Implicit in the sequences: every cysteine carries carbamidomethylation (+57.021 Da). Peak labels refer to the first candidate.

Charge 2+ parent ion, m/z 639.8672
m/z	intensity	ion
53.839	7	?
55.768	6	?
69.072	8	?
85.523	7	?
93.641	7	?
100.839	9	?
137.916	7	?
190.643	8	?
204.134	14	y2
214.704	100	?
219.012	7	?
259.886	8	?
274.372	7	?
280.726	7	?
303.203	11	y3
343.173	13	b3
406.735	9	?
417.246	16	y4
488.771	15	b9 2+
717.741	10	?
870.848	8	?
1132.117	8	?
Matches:
#1 RADGIHVINVGK - 0.90
Modified residues: none; Elemental formula: C55H95N19O16; Monoisotopic mass: 1277.7204 Da; Error: -0.4 ppm; Share of listed intensity explained: 23%; Cleavages seen: 4 of 11; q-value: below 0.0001

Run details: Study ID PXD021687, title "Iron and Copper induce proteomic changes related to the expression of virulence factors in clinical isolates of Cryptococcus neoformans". Sample origin: Cryptococcus neoformans VNI. Conditions of this sample: strain: clinical isolate 2807 (VNI); material: cytoplasmic protein extract of yeast cells; medium: minimal medium. Digestion: trypsin. Mass spectrometer: Q Exactive HF.